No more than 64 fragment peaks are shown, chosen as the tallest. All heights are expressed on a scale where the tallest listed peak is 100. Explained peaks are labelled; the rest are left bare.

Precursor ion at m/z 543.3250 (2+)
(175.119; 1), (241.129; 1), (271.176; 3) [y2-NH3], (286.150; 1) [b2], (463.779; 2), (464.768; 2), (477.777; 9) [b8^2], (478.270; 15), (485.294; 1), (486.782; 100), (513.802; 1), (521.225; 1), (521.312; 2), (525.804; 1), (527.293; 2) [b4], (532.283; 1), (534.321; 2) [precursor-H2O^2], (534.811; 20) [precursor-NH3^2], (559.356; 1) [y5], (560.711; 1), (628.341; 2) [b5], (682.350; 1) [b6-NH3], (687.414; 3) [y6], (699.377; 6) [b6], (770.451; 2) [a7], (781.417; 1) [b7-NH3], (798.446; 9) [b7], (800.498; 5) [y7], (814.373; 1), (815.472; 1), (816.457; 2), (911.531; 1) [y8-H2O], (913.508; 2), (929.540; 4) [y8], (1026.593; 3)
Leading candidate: REIQTAVRL
Est. probability: 0.99
PTMs: none | Formula: C46H84N16O14 | Monoisotopic mass: 1084.6353 Da | Error: +0.1 ppm

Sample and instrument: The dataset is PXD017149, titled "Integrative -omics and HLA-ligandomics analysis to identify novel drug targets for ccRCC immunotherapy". The sample was obtained from Homo sapiens. Sample details: material: tumor tissue; clinical group: clear cell renal cell carcinoma; extract: HLA class I peptides (W6/32 immunoprecipitation). No protease digestion was performed before the peptides were measured. Acquisition: CID on LTQ Orbitrap.